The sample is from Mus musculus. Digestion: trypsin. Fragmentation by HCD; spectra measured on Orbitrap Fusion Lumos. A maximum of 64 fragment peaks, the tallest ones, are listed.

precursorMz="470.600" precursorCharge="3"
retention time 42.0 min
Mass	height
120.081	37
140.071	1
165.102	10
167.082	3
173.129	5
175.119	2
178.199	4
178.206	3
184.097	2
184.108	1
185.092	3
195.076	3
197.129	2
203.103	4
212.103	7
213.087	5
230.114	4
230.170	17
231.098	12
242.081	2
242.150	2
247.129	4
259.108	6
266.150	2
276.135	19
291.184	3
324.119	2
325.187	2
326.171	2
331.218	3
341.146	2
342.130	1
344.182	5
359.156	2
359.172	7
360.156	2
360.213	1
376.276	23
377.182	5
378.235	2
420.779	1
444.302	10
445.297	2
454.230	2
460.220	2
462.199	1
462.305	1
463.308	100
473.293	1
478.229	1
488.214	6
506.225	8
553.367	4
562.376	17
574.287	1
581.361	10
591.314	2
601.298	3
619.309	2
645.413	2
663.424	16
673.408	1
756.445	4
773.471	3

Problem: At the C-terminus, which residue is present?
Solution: K = lysine.

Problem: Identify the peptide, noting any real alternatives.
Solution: FQTEIQTVSK[TMT6plex] (prob. 99%)

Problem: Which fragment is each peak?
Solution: 463.31 is y(2), 120.08 is immonium F, 376.28 is y(1), 276.14 is b(2), 230.17 is intact tag, 562.38 is y(3), 663.42 is y(4), 231.10 is internal TE, 506.23 is b(4), 359.17 is b(3)-H2O, 212.10 is internal QT-H2O, 488.21 is b(4)-H2O, 259.11 is b(2)-NH3, 377.18 is b(3), 213.09 is internal TE-H2O, 344.18 is internal TEI, 203.10 is internal TE-CO, 230.11 is internal QT, 601.30 is b(5)-H2O, 773.47 is y(5)-H2O, 341.15 is internal QTE-H2O, 619.31 is b(5), 242.15 is internal IQ, 360.16 is b(3)-NH3, 645.41 is y(4)-H2O, 591.31 is a(5), 445.30 is y(2)-H2O, 359.16 is internal QTE, 326.17 is internal TEI-H2O, 478.23 is a(4)

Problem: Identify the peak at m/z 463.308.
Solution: Ion y(2) is the peak at m/z 463.308: the last 2 residues (SK), charge 1+.

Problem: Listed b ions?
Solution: b2, b3, b4 and b5.